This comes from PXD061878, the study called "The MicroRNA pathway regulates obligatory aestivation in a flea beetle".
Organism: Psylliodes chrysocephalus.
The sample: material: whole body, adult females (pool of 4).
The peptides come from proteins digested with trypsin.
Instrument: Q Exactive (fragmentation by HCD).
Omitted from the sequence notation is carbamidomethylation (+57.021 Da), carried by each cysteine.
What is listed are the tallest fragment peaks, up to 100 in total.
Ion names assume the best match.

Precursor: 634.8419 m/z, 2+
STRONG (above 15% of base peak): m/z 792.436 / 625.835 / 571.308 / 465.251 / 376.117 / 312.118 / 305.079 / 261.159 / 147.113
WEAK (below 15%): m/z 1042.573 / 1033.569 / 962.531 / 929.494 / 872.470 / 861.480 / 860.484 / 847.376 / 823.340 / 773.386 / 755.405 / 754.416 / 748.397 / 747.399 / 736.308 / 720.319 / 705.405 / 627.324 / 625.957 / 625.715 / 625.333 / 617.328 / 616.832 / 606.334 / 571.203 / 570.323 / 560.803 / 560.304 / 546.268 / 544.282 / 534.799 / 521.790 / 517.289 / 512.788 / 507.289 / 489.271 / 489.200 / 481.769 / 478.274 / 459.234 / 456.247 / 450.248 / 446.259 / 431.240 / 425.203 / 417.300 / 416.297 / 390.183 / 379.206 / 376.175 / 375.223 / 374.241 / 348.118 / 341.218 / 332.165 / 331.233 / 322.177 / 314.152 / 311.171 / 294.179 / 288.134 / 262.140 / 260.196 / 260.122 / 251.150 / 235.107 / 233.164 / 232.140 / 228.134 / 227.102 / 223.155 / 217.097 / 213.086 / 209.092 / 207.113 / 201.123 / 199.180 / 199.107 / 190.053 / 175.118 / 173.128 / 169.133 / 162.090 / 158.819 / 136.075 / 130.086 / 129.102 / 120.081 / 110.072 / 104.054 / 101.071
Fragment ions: y1 +R = 175.12, y2 +G = 232.14, y3 +F = 379.21, y4 +V = 478.27, y5 +Q = 606.33, y6 +V = 705.41, y7 +S = 792.44, y8 +H = 929.49, y8(2+) = 465.25, y9 +I = 1042.57, y9(2+) = 521.79, y10(2+) +P = 570.32, b2 +EP = 227.10, y8-H2O(2+) = 456.25, y9-H2O(2+) = 512.79, b2-H2O = 209.09, b3-H2O = 322.18, b4-H2O = 459.23, b5-H2O = 546.27, b7-H2O = 773.39, b8-H2O = 872.47, a2 = 199.11, precursor-H2O(2+) = 625.84, Q immonium = 101.07, H immonium = 110.07, F immonium = 120.08
Peptide call: EPIHSVQVFGR - very strong
Matched intensity: 36%
Cleavages seen: 10 of 10
Species: Psylliodes chrysocephalus
Measured neutral mass: 1267.669 Da